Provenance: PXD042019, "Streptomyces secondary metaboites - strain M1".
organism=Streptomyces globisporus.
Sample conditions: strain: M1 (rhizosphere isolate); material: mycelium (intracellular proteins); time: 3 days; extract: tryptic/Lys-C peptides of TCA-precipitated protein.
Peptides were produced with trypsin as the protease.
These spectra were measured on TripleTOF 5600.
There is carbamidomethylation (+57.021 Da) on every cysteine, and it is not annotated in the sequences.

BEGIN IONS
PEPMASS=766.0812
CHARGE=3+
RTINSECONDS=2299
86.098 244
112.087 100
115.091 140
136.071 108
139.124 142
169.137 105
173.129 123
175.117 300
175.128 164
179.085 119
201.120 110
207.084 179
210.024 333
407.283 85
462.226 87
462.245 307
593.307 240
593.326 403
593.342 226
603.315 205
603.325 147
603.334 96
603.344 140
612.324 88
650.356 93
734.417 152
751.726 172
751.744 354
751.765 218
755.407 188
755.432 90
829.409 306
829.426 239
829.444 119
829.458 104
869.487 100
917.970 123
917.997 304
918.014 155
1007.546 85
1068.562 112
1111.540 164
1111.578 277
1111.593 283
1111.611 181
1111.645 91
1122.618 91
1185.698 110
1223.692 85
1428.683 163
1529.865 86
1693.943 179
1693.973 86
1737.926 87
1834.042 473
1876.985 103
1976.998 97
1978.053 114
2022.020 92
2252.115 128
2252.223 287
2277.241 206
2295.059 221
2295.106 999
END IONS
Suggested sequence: (carb)-YVRPPVLAGDISRPEPMTVR (confidence 0.35)
Assignments: y1 = 175.117; y5 = 603.325; y7 = 829.426; y10 2+ = 593.326; y16 = 1737.926; y17 2+ = 917.997; b3 = 462.245; b6 = 755.432; b10 = 1111.593; b13 2+ = 734.417; a1 = 179.085; imm. L/I = 86.098; imm. R-NH3 = 112.087